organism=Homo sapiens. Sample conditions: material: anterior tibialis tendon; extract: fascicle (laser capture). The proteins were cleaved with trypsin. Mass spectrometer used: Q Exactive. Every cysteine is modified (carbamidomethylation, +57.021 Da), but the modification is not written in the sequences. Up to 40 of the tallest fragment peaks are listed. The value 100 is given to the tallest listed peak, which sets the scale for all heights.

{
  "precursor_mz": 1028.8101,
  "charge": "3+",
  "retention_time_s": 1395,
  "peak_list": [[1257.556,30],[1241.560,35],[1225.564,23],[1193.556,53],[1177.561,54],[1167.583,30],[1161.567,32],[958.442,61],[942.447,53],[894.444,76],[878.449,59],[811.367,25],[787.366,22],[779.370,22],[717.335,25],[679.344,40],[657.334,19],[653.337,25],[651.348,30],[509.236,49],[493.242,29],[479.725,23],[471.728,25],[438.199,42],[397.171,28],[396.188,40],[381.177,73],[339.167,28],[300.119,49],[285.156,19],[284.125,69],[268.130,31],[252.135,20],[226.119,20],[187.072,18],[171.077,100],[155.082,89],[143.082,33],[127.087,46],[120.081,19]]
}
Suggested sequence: GLP[Oxidation]GP[Oxidation]PGAP[Oxidation]GPQGFQGPPGEPGEP[Oxidation]GASGPM[Oxidation]GPR
How sure: 25%
Neutral mass: 3083.408 Da
Ion assignments: F immonium (120.081), y10²⁺ (479.725), a8 (651.348), y7-CH4SO (653.337), b8 (679.344), y7 (717.335), y17-CH4SO²⁺ (779.370), y17²⁺ (811.367), y10-CH4SO (894.444), y10 (958.442), y13-CH4SO (1177.561), y13 (1241.560)